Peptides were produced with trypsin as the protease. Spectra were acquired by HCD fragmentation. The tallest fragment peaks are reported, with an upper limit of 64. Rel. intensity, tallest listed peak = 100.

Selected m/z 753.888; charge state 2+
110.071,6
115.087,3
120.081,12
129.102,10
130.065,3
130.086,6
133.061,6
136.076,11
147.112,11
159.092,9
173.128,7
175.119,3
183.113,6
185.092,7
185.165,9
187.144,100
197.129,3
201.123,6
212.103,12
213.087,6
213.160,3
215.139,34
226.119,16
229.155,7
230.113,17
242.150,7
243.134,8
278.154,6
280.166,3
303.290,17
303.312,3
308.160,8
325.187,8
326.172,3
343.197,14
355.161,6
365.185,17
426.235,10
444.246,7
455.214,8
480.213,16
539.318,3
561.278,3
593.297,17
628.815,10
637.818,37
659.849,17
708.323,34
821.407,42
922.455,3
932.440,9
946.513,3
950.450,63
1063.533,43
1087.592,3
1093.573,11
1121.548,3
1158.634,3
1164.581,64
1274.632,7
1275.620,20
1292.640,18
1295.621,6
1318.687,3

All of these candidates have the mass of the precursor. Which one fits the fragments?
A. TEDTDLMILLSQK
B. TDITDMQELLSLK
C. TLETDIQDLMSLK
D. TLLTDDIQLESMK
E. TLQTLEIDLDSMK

E
Matched b and y fragment ions: 1 for A, 1 for B, 3 for C, 5 for D and 14 for E.

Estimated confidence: firm, 99%
Assignments: 147.11 y1, 278.15 y2, 365.19 y3, 480.21 y4, 593.30 y5, 708.32 y6, 821.41 y7, 950.45 y8, 1063.53 y9, 1164.58 y10, 1292.64 y11, 215.14 b2, 343.20 b3, 444.25 b4, 129.10 y1-H2O, 130.09 y1-NH3, 932.44 y8-H2O, 1274.63 y11-H2O, 1275.62 y11-NH3, 637.82 y11-H2O 2+, 197.13 b2-H2O, 325.19 b3-H2O, 326.17 b3-NH3, 426.24 b4-H2O, 539.32 b5-H2O, 187.14 a2, 212.10 internal QT-H2O, 230.11 internal QT, 242.15 internal LQ, 243.13 internal LE